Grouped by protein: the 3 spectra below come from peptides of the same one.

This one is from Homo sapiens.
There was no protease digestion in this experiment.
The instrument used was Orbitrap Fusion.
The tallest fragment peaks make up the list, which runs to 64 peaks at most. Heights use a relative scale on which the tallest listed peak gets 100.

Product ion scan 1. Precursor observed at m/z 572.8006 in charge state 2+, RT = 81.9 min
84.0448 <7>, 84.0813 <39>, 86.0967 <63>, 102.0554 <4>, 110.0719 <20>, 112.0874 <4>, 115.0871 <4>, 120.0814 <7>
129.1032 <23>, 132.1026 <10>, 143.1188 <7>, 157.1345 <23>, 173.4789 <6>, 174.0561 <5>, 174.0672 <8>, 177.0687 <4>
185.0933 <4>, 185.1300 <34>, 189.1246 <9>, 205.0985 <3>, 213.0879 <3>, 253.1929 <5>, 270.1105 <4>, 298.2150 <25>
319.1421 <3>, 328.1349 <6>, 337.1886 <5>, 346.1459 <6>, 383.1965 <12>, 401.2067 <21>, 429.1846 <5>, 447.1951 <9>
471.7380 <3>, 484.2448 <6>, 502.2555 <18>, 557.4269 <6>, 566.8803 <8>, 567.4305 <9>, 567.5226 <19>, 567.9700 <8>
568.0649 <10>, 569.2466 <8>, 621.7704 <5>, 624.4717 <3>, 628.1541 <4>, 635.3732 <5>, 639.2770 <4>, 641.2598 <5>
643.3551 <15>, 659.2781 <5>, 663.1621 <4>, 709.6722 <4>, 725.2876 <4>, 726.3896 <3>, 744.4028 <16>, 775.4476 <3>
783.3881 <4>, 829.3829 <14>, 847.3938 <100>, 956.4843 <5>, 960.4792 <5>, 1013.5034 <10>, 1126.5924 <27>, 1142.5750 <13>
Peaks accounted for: y1 +L = 132.1026, y2 +G = 189.1246, y4 +PD = 401.2067, y5 +T = 502.2555, y8 +PTM(+15.99) = 847.3938, y9 +L = 960.4792, b2 +AL = 185.1300, b3 +L = 298.2150, b6 +PTM(+15.99) = 643.3551, b7 +T = 744.4028, b9 +PD = 956.4843, b10 +G = 1013.5034, y4-H2O = 383.1965, y5-H2O = 484.2448, y8-H2O = 829.3829, b7-H2O = 726.3896, a2 = 157.1345, internal-PD-CO = 185.0933, internal-PD = 213.0879, internal-PDG = 270.1105, internal-PTM(+15.99)-H2O = 328.1349, internal-PTM(+15.99) = 346.1459, internal-PTM(+15.99)T = 447.1951, internal-PTM(+15.99)TPD = 659.2781, imm L/I = 86.0967
First choice: ALLPTM(+15.99)TPDGL
Assignment confidence: 0.99

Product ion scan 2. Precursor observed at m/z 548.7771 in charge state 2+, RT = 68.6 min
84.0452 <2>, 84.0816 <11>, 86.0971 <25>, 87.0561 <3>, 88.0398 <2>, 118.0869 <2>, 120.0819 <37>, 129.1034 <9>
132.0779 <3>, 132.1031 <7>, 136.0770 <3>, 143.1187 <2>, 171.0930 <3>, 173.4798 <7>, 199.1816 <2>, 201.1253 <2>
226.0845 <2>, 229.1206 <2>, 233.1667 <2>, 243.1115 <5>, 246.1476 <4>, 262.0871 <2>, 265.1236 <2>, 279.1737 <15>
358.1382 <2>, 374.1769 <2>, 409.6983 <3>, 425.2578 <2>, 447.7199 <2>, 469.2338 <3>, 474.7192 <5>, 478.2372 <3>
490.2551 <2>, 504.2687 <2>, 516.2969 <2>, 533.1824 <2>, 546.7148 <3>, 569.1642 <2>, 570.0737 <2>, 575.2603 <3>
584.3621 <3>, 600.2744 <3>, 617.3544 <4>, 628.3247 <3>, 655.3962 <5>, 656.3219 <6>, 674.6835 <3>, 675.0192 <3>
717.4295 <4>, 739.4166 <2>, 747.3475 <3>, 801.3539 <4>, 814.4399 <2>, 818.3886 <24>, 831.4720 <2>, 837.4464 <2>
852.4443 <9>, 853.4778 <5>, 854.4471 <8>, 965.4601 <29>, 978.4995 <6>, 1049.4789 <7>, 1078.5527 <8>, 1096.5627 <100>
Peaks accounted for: y1 +L = 132.1031, y2 +F = 279.1737, y6 = 739.4166, y7 +D = 854.4471, b2 +NQ = 243.1115, b3 +D = 358.1382, b5 +KN = 600.2744, b6 +F = 747.3475, b6(2+) = 374.1769, b7 +A = 818.3886, b7(2+) = 409.6983, b8 +F = 965.4601, b2-NH3 = 226.0845, b7-NH3 = 801.3539, b8-NH3(2+) = 474.7192, a1 = 87.0561, imm Q-NH3 = 84.0452, imm K-NH3 = 84.0816, imm L/I = 86.0971, imm D = 88.0398, imm F = 120.0819
First choice: NQDKNFAFL
Assignment confidence: 0.99

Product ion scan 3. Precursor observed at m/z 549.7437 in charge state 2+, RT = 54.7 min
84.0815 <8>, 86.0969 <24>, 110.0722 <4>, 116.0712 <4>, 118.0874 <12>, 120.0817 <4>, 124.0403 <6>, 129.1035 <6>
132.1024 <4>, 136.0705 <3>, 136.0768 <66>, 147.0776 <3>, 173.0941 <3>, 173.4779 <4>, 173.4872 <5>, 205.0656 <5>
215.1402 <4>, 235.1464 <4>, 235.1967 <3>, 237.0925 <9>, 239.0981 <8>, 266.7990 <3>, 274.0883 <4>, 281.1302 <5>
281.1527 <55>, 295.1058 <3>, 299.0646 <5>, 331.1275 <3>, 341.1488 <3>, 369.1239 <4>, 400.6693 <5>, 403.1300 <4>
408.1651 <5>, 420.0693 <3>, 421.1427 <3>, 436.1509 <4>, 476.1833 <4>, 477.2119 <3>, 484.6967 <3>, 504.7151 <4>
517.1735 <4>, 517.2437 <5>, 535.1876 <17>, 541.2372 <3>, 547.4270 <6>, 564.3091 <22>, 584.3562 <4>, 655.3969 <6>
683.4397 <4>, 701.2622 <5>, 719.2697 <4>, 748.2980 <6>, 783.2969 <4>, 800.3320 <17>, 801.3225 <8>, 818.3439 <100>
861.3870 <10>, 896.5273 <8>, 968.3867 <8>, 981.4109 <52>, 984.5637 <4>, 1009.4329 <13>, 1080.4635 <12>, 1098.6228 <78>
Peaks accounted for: y1 +V = 118.0874, y2 +Y = 281.1527, y5 +PSV = 564.3091, b2 +GM(+15.99) = 205.0656, b4 +SE = 421.1427, b5 +N = 535.1876, b7 +PS = 719.2697, b8 +V = 818.3439, b9 +Y = 981.4109, b3-H2O = 274.0883, b4-H2O = 403.1300, b5-H2O = 517.1735, b7-H2O = 701.2622, b8-H2O = 800.3320, b8-NH3 = 801.3225, precursor-NH3(2+) = 541.2372, internal-SEN = 331.1275, internal-ENP = 341.1488, imm Y = 136.0768
First choice: GM(+15.99)SENPSVYV
Assignment confidence: 0.99

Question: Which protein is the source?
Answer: Splicing factor U2AF 65 kDa subunit (U2AF2, P26368).

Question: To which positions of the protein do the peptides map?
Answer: ALLPTMTPDGL (120-130), NQDKNFAFL (192-200), GMSENPSVYV (237-246).

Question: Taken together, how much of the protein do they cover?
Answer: 30 of its 475 residues (6%).